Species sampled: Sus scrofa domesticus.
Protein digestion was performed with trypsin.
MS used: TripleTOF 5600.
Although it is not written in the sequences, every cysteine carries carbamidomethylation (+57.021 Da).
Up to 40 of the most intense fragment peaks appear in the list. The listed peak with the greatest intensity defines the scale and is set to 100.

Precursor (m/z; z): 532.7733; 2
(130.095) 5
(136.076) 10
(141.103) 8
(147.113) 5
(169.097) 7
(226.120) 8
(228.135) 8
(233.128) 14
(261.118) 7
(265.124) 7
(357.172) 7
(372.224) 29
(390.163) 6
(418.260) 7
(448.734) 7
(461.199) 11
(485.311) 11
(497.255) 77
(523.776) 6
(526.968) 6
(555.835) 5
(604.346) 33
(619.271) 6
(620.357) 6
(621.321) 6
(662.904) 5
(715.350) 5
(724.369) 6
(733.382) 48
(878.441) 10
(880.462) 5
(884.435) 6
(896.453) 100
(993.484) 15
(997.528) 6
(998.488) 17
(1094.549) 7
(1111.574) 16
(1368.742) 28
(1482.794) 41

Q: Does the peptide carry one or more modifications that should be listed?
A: Negative.

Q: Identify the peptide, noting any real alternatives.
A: APYEWGTLK
Certainty: confident
Alternative assignments: none in contention

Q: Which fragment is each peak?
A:
| m/z | ion |
|---|---|
| 896.453 | y7 |
| 497.255 | y8²⁺ |
| 733.382 | y6 |
| 604.346 | y5 |
| 993.484 | y8 |
| 461.199 | b4 |
| 136.076 | Imm-Y |
| 878.441 | y7-H2O |
| 141.103 | a2 |
| 418.260 | y4 |
| 169.097 | b2 |
| 448.734 | y7²⁺ |
| 390.163 | internal-PYE |
| 523.776 | parent-H2O²⁺ |
| 147.113 | y1 |

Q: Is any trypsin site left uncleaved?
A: None.

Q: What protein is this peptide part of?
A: folate gamma-glutamyl hydrolase (GGH, A0A8D1S6A7), residues 283 to 291 (not unique: other genes encoding it, 2).

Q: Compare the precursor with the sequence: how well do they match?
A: The calculated m/z comes out at 532.7742, for an error of -1.7 ppm.